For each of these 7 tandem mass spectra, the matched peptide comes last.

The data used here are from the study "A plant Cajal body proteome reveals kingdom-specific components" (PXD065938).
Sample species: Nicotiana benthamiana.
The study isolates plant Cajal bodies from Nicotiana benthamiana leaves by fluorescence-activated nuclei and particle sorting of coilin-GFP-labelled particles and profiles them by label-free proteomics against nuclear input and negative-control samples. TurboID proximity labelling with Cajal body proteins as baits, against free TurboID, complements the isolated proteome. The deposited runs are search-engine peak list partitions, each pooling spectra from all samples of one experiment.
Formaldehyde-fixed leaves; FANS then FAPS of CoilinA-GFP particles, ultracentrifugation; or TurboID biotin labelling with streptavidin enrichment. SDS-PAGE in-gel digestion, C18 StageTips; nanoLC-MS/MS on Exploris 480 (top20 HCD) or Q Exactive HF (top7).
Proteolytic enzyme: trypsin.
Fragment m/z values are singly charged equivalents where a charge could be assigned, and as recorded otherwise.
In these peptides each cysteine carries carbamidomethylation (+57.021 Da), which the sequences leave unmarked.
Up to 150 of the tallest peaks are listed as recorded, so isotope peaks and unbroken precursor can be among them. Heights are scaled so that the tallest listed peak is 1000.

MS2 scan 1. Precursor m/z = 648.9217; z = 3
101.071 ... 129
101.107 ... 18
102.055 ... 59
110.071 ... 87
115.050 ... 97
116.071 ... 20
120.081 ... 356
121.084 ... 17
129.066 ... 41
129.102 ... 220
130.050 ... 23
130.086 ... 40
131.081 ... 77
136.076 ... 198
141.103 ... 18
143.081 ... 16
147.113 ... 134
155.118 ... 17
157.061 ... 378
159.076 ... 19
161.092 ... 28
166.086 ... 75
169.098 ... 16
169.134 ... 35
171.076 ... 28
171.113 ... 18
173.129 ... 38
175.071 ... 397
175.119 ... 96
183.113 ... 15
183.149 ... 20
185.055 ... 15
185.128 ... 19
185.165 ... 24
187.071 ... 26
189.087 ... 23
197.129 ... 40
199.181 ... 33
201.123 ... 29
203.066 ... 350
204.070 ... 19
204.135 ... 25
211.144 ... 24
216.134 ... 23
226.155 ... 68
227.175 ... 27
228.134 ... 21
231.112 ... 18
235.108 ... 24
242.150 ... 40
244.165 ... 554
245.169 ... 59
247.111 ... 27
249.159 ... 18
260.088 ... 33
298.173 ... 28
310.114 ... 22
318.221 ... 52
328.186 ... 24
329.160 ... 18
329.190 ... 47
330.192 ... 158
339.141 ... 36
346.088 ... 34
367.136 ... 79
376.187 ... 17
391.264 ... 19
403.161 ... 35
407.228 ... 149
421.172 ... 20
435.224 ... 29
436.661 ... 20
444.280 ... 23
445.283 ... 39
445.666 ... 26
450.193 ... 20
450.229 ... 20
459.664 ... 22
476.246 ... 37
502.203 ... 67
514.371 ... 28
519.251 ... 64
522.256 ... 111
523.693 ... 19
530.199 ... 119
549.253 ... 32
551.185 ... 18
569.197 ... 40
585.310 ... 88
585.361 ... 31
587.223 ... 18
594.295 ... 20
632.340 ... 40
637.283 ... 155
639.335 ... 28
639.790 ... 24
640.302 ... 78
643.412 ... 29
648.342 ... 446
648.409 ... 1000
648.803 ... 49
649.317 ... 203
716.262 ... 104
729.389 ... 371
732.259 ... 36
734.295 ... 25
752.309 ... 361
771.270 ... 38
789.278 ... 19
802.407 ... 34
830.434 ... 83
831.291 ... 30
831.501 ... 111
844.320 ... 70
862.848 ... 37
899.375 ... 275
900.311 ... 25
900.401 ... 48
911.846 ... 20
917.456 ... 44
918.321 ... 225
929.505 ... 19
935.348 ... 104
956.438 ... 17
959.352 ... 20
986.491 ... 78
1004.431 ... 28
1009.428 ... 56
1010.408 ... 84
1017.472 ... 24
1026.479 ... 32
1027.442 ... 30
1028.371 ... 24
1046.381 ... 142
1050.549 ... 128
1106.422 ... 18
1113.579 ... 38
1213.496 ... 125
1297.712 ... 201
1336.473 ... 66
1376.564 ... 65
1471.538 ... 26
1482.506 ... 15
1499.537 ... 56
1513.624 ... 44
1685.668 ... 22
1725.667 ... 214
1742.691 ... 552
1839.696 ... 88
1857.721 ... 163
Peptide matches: {"SDGGDHYGEQFDDDYPK": "99%"}
Error: -0.7 ppm
Bonds covered: 15 of 16
Measured neutral mass: 1943.743 Da
Fragment matches: 101.071 imm Q | 101.107 imm K | 102.055 imm E | 110.071 imm H | 115.050 internal GG | 120.081 imm F | 121.084 imm F 13C | 129.102 y_1-H2O | 130.086 y_1-NH3 | 136.076 imm Y | 147.113 y_1 | 159.076 internal GE-CO | 175.071 a_2 | 185.055 b_2-H2O | 187.071 internal GE | 203.066 b_2 | 204.070 b_2 13C | 226.155 y_2-H2O | 244.165 y_2 | 245.169 y_2 13C | 260.088 b_3 | 310.114 internal GDH | 346.088 internal DDD | 367.136 internal GGDH | 407.228 y_3 | 450.193 y_7^2+ | 459.664 b_9^2+ | 522.256 y_4 | 523.693 b_10^2+ | 551.185 b_6-H2O | 569.197 b_6 | 637.283 y_5 | 732.259 b_7 | 734.295 y_6-H2O | 752.309 y_6 | 771.270 b_8-H2O | 789.278 b_8 | 862.848 y_15-H2O^2+ | 899.375 y_7 | 900.311 b_9-H2O | 918.321 b_9 | 1009.428 y_8-H2O | 1010.408 y_8-NH3 | 1027.442 y_8 | 1028.371 b_10-H2O | 1046.381 b_10 | 1213.496 y_10 | 1376.564 y_11 | 1513.624 y_12 | 1685.668 y_14 | 1725.667 y_15-NH3 | 1742.691 y_15 | 1839.696 y_16-H2O | 1857.721 y_16

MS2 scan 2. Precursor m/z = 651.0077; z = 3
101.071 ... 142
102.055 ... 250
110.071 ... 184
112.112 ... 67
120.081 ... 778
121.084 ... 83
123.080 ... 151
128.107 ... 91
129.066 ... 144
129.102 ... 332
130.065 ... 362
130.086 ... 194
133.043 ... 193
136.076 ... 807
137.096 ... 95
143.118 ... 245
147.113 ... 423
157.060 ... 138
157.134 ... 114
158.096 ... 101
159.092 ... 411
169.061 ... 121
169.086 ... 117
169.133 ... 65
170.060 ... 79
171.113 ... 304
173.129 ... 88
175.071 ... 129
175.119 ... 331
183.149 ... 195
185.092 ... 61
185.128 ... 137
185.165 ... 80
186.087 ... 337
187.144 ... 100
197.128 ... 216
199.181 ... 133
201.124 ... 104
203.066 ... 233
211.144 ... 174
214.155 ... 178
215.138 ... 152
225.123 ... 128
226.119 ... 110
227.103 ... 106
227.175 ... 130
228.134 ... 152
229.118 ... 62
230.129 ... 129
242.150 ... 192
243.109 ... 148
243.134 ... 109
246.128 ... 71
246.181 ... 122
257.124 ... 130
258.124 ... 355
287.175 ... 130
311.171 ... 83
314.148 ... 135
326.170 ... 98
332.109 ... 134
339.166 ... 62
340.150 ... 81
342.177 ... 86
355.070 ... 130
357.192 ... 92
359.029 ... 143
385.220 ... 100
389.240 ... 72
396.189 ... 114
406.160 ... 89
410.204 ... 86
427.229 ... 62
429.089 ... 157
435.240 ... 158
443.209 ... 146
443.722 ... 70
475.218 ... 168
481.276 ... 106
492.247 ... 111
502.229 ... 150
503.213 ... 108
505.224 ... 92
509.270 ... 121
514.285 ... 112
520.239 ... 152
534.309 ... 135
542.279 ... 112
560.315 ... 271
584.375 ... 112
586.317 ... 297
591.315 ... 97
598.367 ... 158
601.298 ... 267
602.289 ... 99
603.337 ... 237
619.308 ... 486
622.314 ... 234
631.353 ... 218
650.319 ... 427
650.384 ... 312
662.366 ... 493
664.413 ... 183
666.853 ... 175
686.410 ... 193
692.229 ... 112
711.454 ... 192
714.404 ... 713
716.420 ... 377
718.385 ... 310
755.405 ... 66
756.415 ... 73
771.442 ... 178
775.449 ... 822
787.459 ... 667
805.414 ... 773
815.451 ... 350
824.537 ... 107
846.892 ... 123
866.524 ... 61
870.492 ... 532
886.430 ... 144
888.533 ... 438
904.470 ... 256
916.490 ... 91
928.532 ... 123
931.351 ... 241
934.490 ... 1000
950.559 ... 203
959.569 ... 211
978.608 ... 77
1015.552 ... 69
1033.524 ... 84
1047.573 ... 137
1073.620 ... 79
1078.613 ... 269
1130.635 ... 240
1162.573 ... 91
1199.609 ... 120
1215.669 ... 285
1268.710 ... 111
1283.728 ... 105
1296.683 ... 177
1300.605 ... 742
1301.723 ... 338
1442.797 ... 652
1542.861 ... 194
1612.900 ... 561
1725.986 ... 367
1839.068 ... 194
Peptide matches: {"QLDYVPSTIM(+15.99)ALEEVVK": "99%"}
Error: -0.4 ppm
Bonds covered: 11 of 16
Measured neutral mass: 1950.001 Da
Fragment matches: 101.071 a_1 | 102.055 imm E | 129.102 y_1-H2O | 130.086 y_1-NH3 | 136.076 imm Y | 147.113 y_1 | 173.129 y_3^2+ | 214.155 a_2 | 225.123 b_2-NH3 | 242.150 b_2 | 246.181 y_2 | 339.166 b_3-H2O | 340.150 b_3-NH3 | 475.218 internal DYVP | 492.247 a_4 | 502.229 b_4-H2O | 503.213 b_4-NH3 | 520.239 b_4 | 591.315 a_5 | 601.298 b_5-H2O | 603.337 y_5 | 619.308 b_5 | 666.853 y_12^2+ | 716.420 y_6 | 787.459 y_7 | 870.492 y_8-CH4SO | 886.430 b_8-H2O | 934.490 y_8 | 1047.573 y_9 | 1268.710 y_12-CH4SO

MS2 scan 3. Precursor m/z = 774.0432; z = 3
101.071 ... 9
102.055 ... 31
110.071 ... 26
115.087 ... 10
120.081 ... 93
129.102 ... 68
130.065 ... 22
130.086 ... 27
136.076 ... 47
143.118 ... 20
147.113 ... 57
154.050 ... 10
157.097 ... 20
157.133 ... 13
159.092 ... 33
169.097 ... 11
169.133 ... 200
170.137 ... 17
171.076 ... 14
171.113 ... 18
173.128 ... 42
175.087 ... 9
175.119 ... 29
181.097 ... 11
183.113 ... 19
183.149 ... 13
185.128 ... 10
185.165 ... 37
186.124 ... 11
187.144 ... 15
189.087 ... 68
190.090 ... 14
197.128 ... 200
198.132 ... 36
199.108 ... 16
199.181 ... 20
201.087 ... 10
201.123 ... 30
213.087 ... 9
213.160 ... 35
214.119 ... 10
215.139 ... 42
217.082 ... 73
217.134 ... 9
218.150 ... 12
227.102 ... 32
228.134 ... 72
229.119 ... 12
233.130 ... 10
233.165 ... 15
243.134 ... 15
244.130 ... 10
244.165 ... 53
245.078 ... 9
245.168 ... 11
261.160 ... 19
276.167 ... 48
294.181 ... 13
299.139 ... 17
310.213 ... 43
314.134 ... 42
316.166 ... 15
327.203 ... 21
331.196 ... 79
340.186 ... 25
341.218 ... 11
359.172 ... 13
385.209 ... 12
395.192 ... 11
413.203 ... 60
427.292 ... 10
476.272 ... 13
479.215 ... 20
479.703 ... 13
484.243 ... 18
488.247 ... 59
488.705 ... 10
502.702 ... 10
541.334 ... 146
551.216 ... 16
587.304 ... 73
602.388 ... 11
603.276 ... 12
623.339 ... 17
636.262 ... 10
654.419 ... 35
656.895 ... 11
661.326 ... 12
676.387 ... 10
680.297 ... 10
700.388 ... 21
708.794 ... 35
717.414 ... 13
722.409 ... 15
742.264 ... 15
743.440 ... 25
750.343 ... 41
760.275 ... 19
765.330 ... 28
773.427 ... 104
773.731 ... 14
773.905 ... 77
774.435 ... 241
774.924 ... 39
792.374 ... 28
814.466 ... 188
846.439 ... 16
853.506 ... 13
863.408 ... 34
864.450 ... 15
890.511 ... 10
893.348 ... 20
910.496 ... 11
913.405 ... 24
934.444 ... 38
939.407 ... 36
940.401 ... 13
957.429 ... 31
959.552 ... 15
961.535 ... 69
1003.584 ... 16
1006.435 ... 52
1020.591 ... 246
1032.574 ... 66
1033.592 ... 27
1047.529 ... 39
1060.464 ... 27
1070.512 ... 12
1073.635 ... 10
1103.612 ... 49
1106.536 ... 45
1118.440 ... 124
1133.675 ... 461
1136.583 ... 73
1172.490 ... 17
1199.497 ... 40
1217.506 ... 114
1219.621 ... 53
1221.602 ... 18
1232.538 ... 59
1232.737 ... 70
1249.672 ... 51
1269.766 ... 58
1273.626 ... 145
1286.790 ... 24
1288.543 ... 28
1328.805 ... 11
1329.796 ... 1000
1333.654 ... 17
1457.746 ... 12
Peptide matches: {"EVSHM(+15.99)CPFNVAAFPDSLAIAK": "90%"}
Error: +2.2 ppm
Bonds covered: 12 of 20
Measured neutral mass: 2319.108 Da
Fragment matches: 102.055 a_1 | 110.071 imm H | 120.081 imm F | 129.102 y_1-H2O | 130.086 y_1-NH3 | 147.113 y_1 | 201.123 a_2 | 218.150 y_2 | 229.119 b_2 | 502.702 b_8^2+ | 602.388 y_6 | 636.262 b_11-NH3^2+ | 680.297 b_12^2+ | 700.388 y_7-NH3 | 717.414 y_7 | 742.264 b_6-H2O | 760.275 b_6 | 814.466 y_8 | 940.401 b_8-CH4SO | 961.535 y_9 | 1032.574 y_10 | 1103.612 y_11 | 1118.440 b_9 | 1199.497 b_10-H2O | 1217.506 b_10 | 1288.543 b_11

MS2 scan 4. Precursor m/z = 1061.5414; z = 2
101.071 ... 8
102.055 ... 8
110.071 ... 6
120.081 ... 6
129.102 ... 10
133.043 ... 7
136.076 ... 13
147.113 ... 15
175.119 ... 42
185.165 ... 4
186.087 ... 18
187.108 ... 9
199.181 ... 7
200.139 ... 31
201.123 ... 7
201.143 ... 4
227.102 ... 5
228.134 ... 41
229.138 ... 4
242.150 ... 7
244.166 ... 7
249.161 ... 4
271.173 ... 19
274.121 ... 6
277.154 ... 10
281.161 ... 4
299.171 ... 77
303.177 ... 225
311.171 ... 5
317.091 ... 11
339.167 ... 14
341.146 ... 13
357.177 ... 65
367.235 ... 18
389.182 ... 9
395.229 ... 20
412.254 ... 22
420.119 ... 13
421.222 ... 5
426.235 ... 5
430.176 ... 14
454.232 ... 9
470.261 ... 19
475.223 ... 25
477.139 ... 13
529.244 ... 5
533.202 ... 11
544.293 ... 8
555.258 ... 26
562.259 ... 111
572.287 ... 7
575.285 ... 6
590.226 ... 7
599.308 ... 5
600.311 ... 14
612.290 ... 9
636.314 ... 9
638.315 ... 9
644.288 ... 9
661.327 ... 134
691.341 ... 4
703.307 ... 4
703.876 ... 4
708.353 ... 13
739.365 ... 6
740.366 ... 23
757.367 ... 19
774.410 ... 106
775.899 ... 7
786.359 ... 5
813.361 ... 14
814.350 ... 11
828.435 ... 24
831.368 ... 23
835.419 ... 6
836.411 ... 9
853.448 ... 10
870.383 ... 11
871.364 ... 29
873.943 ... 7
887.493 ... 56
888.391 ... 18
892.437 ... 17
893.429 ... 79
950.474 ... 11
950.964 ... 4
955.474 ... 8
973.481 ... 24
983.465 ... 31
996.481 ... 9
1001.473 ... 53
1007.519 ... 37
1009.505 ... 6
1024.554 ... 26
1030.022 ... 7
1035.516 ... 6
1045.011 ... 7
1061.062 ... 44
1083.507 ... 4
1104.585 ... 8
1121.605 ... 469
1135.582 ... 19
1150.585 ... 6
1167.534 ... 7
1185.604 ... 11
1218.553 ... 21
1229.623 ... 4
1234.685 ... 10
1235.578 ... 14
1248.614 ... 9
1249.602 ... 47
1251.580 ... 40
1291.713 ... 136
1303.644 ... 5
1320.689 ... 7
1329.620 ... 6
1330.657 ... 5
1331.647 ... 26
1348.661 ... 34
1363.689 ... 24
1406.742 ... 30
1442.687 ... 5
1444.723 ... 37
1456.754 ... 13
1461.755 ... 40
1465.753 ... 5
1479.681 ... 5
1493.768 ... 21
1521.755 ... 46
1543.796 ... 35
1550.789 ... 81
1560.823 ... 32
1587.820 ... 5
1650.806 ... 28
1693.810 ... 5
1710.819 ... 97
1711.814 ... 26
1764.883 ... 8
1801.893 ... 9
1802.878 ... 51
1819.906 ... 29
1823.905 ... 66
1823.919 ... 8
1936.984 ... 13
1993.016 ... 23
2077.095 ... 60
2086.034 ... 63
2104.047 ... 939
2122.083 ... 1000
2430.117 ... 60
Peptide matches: {"QGLLCGSDGLPHLIVSGDQR": "99%"}
Error: +2.1 ppm
Bonds covered: 17 of 19
Measured neutral mass: 2121.068 Da
Fragment matches: 101.071 a_1 | 110.071 imm H | 133.043 imm C(cam) | 175.119 y_1 | 186.087 b_2 | 187.108 internal VS | 271.173 a_3 | 274.121 internal LC | 281.161 b_3-H2O | 299.171 b_3 | 303.177 y_2 | 395.229 b_4-NH3 | 412.254 b_4 | 420.119 internal CGSD | 475.223 y_4 | 544.293 a_5 | 555.258 b_5-NH3 | 562.259 y_5 | 572.287 b_5 | 661.327 y_6 | 703.876 y_13^2+ | 774.410 y_7 | 775.899 y_15^2+ | 813.361 b_8-H2O | 831.368 b_8 | 870.383 b_9-H2O | 871.364 b_9-NH3 | 887.493 y_8 | 888.391 b_9 | 973.481 a_10 | 983.465 b_10-H2O | 1001.473 b_10 | 1007.519 y_9-NH3 | 1024.554 y_9 | 1104.585 y_10-NH3 | 1121.605 y_10 | 1218.553 b_12-NH3 | 1234.685 y_11 | 1235.578 b_12 | 1291.713 y_12 | 1330.657 b_13-H2O | 1331.647 b_13-NH3 | 1348.661 b_13 | 1406.742 y_13 | 1444.723 b_14-NH3 | 1461.755 b_14 | 1493.768 y_14 | 1543.796 b_15-NH3 | 1550.789 y_15 | 1560.823 b_15 | 1693.810 y_16-NH3 | 1710.819 y_16 | 1711.814 y_16 13C | 1801.893 b_18-H2O | 1802.878 b_18-NH3 | 1819.906 b_18 | 1823.905 y_17 | 1936.984 y_18 | 2122.083 parent

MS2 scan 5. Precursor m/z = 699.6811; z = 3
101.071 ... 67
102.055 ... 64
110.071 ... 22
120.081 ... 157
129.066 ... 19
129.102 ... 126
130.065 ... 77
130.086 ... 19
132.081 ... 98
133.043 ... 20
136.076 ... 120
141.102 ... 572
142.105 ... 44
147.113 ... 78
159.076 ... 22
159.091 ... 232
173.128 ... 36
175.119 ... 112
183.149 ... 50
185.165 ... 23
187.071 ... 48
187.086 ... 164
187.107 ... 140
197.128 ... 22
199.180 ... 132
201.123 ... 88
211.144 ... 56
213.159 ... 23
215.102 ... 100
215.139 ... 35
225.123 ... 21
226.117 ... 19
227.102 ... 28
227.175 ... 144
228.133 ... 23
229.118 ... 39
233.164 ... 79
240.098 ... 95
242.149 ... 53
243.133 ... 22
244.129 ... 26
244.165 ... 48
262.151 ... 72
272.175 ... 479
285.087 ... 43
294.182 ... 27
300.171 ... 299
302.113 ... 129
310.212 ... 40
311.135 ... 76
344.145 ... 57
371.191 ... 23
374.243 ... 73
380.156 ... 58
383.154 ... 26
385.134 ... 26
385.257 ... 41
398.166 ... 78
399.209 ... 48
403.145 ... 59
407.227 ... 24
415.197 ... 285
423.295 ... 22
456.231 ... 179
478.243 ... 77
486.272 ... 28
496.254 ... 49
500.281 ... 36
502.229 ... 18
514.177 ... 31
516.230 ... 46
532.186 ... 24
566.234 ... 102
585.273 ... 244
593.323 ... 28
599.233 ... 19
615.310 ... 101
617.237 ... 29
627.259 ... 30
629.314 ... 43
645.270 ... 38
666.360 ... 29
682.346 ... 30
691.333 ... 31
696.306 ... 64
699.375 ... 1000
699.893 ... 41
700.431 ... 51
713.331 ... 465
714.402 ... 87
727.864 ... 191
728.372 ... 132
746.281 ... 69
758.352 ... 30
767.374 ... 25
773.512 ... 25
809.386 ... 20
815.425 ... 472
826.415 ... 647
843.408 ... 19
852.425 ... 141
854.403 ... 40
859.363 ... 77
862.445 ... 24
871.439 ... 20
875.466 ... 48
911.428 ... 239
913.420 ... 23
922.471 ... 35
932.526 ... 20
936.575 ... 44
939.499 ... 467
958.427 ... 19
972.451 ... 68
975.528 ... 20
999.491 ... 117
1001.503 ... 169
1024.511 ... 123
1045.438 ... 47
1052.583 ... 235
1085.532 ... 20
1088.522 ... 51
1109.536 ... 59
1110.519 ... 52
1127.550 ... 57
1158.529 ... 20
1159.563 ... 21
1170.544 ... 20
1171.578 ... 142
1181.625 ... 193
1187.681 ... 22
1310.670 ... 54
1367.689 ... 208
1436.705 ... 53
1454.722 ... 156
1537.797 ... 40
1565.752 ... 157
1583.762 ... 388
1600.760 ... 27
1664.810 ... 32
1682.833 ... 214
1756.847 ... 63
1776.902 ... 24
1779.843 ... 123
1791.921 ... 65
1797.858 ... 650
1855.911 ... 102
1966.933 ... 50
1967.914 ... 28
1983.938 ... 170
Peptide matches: {"LWDVESGEELLLQEGHSR": "99%"}
Error: +1.9 ppm
Bonds covered: 17 of 17
Measured neutral mass: 2096.021 Da
Fragment matches: 101.071 imm Q | 102.055 imm E | 110.071 imm H | 159.076 internal GE-CO | 159.091 imm W | 175.119 y_1 | 187.071 internal GE | 187.107 internal DV-CO | 199.180 internal LL-CO | 201.123 internal VE-CO | 215.102 internal DV | 215.139 internal EL-CO | 225.123 internal EL-H2O | 227.175 internal LL | 229.118 internal VE | 242.149 internal LQ | 243.133 internal EL | 262.151 y_2 | 272.175 a_2 | 300.171 b_2 | 302.113 internal WD | 344.145 internal DVE | 371.191 internal LQE | 399.209 y_3 | 403.145 internal ESGE | 415.197 b_3 | 456.231 y_4 | 496.254 b_4-H2O | 585.273 y_5 | 696.306 y_6-NH3 | 713.331 y_6 | 727.864 y_13^2+ | 728.372 y_13^2+ 13C | 809.386 y_7-NH3 | 826.415 y_7 | 922.471 y_8-NH3 | 939.499 y_8 | 1045.438 b_9 | 1052.583 y_9 | 1158.529 b_10 | 1181.625 y_10 | 1310.670 y_11 | 1367.689 y_12 | 1436.705 y_13-H2O | 1454.722 y_13 | 1565.752 y_14-H2O | 1583.762 y_14 | 1664.810 y_15-H2O | 1682.833 y_15 | 1779.843 y_16-H2O | 1797.858 y_16 | 1983.938 y_17

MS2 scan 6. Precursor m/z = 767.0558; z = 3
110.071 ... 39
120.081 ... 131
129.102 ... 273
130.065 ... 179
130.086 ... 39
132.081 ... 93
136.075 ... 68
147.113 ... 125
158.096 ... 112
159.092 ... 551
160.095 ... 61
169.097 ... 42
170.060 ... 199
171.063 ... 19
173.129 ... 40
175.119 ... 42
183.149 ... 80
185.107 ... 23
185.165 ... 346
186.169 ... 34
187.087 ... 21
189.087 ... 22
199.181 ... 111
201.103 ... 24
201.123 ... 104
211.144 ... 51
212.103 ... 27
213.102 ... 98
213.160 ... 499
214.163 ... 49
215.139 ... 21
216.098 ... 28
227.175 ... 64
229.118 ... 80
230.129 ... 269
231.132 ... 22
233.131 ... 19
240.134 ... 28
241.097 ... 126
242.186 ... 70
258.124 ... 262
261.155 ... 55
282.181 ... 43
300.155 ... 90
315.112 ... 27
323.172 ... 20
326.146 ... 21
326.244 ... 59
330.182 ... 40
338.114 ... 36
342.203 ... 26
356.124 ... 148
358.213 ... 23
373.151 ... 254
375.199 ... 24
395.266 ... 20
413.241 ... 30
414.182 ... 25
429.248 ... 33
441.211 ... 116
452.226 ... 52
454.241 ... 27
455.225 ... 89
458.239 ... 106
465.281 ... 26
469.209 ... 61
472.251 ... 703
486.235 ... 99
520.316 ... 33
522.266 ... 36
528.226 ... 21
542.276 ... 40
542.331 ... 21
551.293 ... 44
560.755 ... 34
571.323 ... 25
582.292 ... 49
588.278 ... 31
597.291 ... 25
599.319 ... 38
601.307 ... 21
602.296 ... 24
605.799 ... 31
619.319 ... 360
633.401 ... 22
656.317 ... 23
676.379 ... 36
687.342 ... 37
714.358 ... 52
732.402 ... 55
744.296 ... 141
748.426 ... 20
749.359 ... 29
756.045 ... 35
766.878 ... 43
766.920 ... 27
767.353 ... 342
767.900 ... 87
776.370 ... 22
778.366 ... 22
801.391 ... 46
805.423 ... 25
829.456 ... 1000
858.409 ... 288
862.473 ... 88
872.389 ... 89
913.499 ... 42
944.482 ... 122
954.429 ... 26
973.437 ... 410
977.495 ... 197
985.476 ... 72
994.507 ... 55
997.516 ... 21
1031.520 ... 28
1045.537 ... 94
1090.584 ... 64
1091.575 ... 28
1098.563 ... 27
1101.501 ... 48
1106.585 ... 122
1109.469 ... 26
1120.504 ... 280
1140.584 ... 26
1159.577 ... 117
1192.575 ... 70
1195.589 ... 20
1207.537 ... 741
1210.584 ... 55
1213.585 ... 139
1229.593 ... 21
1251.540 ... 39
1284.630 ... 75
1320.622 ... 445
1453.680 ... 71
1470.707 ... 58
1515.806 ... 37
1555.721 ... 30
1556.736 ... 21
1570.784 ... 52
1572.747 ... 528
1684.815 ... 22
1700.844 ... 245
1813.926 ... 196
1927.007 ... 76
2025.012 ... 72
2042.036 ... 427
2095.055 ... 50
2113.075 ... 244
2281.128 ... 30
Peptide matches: {"WADIIKPGCVNTDPIFPNNK": "99%"}
Error: -0.5 ppm
Bonds covered: 16 of 19
Measured neutral mass: 2298.146 Da
Fragment matches: 120.081 imm F | 129.102 y_1-H2O | 130.086 y_1-NH3 | 147.113 y_1 | 159.092 imm W | 160.095 imm W 13C | 183.149 internal PI-CO | 199.181 internal II-CO | 201.123 internal DI-CO | 211.144 internal PI | 212.103 internal PN | 216.098 internal NT | 227.175 internal II | 229.118 internal DI | 230.129 a_2 | 231.132 a_2 13C | 242.186 internal IK | 258.124 b_2 | 261.155 y_2 | 300.155 internal ADI | 315.112 internal PGC | 326.146 internal PNN | 342.203 internal DII | 358.213 internal PIF | 373.151 b_3 | 375.199 y_3 | 413.241 internal ADII | 414.182 internal PGCV | 454.241 y_4-H2O | 455.225 y_4-NH3 | 458.239 a_4 | 472.251 y_4 | 486.235 b_4 | 528.226 internal PGCVN | 571.323 a_5 | 599.319 b_5 | 602.296 y_5-NH3 | 619.319 y_5 | 732.402 y_6 | 778.366 y_14-NH3^2+ | 829.456 y_7 | 944.482 y_8 | 1045.537 y_9 | 1140.584 b_10 | 1159.577 y_10 | 1453.680 b_13-NH3 | 1470.707 b_13 | 1555.721 y_14-NH3 | 1556.736 y_14-NH3 13C | 1572.747 y_14 | 1700.844 y_15 | 1813.926 y_16 | 1927.007 y_17 | 2025.012 y_18-NH3 | 2042.036 y_18 | 2095.055 y_19-H2O | 2113.075 y_19

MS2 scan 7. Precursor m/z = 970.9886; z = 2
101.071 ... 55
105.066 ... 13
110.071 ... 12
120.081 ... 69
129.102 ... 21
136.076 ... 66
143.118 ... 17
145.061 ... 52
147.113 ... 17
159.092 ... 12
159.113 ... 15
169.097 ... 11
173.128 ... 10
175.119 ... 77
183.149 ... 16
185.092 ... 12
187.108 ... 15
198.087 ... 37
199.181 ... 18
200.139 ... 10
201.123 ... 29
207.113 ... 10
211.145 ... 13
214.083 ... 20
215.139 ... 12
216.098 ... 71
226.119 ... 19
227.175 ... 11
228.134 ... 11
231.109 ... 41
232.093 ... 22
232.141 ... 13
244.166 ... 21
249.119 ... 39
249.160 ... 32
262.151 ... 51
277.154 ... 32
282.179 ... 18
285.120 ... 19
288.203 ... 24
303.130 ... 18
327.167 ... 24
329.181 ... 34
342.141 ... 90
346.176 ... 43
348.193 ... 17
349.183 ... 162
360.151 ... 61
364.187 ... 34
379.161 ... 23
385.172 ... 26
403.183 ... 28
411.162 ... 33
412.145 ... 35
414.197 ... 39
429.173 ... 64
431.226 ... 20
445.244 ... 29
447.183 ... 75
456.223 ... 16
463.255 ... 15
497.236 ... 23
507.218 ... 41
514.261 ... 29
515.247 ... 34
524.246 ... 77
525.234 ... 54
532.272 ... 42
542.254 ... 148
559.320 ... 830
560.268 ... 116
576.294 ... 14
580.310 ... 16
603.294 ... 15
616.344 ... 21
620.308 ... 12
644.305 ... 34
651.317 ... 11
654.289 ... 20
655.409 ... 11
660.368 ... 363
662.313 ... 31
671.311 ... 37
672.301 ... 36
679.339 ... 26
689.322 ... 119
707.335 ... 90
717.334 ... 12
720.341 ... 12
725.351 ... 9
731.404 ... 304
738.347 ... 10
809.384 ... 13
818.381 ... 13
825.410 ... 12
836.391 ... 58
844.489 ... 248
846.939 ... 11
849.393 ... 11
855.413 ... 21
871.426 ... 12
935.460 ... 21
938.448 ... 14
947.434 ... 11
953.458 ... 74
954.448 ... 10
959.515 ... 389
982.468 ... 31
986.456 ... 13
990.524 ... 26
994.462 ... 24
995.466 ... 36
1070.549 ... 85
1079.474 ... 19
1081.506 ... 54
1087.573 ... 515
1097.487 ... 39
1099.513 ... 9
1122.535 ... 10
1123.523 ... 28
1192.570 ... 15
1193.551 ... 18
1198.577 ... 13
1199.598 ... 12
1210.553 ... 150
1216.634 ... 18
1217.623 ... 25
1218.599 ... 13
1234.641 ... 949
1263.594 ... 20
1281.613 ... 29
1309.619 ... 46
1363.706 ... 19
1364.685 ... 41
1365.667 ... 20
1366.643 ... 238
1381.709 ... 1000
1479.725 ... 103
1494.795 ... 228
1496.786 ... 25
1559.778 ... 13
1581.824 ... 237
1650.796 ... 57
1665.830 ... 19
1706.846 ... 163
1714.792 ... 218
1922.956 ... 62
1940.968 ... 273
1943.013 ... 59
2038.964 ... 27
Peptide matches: {"SGSQSLFFQDLATPISSR": "99%"}
Error: -0.7 ppm
Bonds covered: 15 of 17
Measured neutral mass: 1939.963 Da
Fragment matches: 101.071 imm Q | 120.081 imm F | 145.061 b_2 | 173.128 internal SL-CO | 175.119 y_1 | 183.149 internal PI-CO | 198.087 internal SQ-H2O | 201.123 internal SL | 211.145 internal PI | 214.083 b_3-H2O | 216.098 internal SQ | 232.093 b_3 | 262.151 y_2 | 285.120 internal SQS-H2O | 303.130 internal SQS | 329.181 internal QSL | 342.141 b_4-H2O | 348.193 internal SLF | 349.183 y_3 | 360.151 b_4 | 429.173 b_5-H2O | 445.244 y_4-NH3 | 447.183 b_5 | 532.272 a_6 | 542.254 b_6-H2O | 559.320 y_5 | 560.268 b_6 | 660.368 y_6 | 679.339 a_7 | 689.322 b_7-H2O | 707.335 b_7 | 731.404 y_7 | 836.391 b_8-H2O | 844.489 y_8 | 846.939 y_15-NH3^2+ | 959.515 y_9 | 982.468 b_9 | 1070.549 y_10-NH3 | 1079.474 b_10-H2O | 1087.573 y_10 | 1097.487 b_10 | 1192.570 b_11-H2O | 1193.551 b_11-NH3 | 1216.634 y_11-H2O | 1217.623 y_11-NH3 | 1234.641 y_11 | 1263.594 b_12-H2O | 1281.613 b_12 | 1363.706 y_12-H2O | 1364.685 y_12-NH3 | 1381.709 y_12 | 1494.795 y_13 | 1581.824 y_14 | 1940.968 parent